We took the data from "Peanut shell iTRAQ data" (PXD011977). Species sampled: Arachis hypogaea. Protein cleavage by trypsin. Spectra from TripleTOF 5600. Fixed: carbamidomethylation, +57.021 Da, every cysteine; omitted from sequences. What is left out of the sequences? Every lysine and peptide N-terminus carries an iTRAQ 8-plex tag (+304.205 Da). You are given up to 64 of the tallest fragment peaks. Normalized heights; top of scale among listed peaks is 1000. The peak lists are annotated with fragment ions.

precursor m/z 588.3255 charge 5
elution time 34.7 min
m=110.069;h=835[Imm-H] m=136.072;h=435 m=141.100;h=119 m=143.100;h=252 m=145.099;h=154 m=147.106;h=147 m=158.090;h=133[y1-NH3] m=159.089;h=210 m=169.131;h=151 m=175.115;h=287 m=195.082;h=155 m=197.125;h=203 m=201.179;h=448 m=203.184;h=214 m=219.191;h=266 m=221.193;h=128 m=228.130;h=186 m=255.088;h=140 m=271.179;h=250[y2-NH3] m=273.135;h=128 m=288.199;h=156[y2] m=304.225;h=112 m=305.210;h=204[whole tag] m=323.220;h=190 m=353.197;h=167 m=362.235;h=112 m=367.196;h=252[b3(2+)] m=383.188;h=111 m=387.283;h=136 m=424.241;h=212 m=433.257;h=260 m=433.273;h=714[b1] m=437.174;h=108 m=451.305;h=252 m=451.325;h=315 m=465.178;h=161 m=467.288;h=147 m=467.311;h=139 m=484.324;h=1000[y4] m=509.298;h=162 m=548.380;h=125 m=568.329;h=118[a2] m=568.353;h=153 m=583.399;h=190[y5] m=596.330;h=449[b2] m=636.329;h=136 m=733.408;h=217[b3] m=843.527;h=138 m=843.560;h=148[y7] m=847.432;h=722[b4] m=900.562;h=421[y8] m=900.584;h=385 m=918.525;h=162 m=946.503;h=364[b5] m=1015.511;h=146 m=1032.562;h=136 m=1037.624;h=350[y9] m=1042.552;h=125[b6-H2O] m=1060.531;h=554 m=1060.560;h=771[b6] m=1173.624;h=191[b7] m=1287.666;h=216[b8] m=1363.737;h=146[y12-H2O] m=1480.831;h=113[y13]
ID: QYHNVNINVAVQTDHGLFVPVIR
Confidence: 99%
Elemental formula: C126[13C]7H209N38[15N]O36
Precursor mass error: -0.6 ppm
Share of listed intensity explained: 50%
Backbone bonds with an ion: 15 of 22
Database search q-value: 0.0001
Order not fixed by the main ion series: V9-A10, V11-D14, L17-F18, P20-V21, I22-R23